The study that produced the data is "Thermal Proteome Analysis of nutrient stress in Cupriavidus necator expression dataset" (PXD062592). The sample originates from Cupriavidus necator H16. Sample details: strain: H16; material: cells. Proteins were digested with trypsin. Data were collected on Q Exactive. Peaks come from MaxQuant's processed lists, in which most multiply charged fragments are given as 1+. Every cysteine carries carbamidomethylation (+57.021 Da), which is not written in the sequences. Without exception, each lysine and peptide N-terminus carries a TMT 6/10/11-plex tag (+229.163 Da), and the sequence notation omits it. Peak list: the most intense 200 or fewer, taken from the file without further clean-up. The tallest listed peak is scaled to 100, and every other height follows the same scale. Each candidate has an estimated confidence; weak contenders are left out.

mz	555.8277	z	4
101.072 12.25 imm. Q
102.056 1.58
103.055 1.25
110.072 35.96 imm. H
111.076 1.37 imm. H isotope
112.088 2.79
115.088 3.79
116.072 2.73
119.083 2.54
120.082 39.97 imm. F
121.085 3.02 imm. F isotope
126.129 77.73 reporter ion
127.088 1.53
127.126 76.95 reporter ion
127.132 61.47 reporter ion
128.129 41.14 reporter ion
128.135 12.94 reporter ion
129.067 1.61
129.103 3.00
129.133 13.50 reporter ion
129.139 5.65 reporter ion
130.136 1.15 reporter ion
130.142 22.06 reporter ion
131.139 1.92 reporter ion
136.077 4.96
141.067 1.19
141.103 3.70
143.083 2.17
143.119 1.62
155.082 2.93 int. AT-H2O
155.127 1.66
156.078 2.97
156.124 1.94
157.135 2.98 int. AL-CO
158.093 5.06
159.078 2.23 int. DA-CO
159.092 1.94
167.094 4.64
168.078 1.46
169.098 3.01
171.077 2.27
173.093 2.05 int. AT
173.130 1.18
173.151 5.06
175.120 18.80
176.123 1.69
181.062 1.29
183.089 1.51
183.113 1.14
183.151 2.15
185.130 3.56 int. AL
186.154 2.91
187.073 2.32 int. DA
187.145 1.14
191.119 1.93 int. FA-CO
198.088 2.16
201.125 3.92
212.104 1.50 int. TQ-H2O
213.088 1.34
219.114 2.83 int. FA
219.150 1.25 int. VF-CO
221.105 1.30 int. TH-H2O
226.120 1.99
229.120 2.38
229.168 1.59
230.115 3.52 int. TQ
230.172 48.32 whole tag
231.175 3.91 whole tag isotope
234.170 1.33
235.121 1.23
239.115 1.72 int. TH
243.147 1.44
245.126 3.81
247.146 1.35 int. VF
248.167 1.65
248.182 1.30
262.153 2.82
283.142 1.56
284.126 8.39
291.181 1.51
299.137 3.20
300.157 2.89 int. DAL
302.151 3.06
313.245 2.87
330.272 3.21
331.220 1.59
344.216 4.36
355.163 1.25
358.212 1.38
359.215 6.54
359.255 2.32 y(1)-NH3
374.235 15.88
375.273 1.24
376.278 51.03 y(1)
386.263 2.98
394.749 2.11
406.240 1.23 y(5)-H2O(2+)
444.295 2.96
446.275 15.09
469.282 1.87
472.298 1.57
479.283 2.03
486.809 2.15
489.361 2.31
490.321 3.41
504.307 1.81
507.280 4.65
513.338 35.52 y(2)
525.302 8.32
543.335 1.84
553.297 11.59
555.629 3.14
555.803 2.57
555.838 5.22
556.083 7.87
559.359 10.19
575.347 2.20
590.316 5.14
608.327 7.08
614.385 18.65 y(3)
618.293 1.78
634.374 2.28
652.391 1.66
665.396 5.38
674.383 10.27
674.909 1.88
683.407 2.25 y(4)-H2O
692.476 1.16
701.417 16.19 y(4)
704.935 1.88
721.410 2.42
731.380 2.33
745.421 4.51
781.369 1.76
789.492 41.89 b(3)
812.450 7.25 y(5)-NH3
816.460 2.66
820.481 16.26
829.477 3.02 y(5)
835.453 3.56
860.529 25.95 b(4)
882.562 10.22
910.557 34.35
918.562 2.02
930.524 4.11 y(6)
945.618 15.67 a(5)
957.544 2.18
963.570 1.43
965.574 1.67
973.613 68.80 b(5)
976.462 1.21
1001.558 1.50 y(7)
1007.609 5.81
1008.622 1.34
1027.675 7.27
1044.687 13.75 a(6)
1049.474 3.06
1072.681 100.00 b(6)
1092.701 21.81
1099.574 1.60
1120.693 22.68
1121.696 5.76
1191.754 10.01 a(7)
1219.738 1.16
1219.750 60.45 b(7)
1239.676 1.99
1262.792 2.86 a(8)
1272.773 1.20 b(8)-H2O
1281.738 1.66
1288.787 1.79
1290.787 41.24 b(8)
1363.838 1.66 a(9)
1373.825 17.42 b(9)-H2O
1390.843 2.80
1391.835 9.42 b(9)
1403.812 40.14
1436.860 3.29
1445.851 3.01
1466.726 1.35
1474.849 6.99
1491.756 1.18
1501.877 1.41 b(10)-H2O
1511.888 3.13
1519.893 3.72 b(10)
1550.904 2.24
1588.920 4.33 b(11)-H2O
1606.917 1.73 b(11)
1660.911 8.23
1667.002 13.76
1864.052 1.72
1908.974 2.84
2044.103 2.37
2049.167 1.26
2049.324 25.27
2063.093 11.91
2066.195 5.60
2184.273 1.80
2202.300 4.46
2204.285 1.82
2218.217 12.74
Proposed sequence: SKDALVFATQSTHK
Certainty: 0.99
Elemental formula: C91[13C]12H169N22[15N]3O28 | Share of listed intensity explained: 63% | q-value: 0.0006 | Protein match: Arginine/lysine/ornithine decarboxylase (ldcC, Q0K7L5) | Location: 385-398 | Taxon: Cupriavidus necator | Residues the ladder does not order: S1-D3